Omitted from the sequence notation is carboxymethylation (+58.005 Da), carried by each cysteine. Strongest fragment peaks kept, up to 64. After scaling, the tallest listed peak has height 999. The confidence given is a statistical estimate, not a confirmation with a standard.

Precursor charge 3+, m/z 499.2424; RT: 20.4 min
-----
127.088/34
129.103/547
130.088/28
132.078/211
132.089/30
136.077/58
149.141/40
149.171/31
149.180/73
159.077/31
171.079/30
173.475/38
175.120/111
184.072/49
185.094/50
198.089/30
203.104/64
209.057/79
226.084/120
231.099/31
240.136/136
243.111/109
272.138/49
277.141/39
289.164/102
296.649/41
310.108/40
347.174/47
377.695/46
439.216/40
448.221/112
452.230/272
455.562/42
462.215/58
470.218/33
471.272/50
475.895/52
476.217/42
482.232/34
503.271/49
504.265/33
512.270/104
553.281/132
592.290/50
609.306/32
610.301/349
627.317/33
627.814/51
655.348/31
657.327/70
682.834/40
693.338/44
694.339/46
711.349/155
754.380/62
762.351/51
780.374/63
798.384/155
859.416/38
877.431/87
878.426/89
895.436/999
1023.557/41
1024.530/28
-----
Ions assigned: 175.120 (y_1), 289.164 (y_2), 452.230 (y_3), 553.281 (y_4), 277.141 (y_4^2), 610.301 (y_5), 711.349 (y_6), 798.384 (y_7), 895.436 (y_8), 448.221 (y_8^2), 512.270 (y_9^2), 627.317 (y_11^2), 243.111 (b_2), 272.138 (y_2-NH3), 592.290 (y_5-H2O), 296.649 (y_5-H2O^2), 693.338 (y_6-H2O), 347.174 (y_6-H2O^2), 780.374 (y_7-H2O), 877.431 (y_8-H2O), 439.216 (y_8-H2O^2), 682.834 (y_12-NH3^2), 226.084 (b_2-NH3), 159.077 (internal-TG), 185.094 (internal-PS), 203.104 (internal-TE-CO), 231.099 (internal-TE), 136.077 (imm. Y), 878.426 (y_8-H2O+i)
Match: NQTEKPSTGTYNR
Match probability: 99%
Mass error: -0.6 ppm | Intensity explained: 61% | Bonds covered: 10 of 12 | Neutral mass: 1494.705 Da

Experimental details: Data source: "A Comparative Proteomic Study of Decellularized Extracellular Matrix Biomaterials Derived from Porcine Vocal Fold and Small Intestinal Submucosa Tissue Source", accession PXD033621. Sample origin: Sus scrofa. The proteins were cleaved with trypsin. The spectra were recorded on Orbitrap Fusion.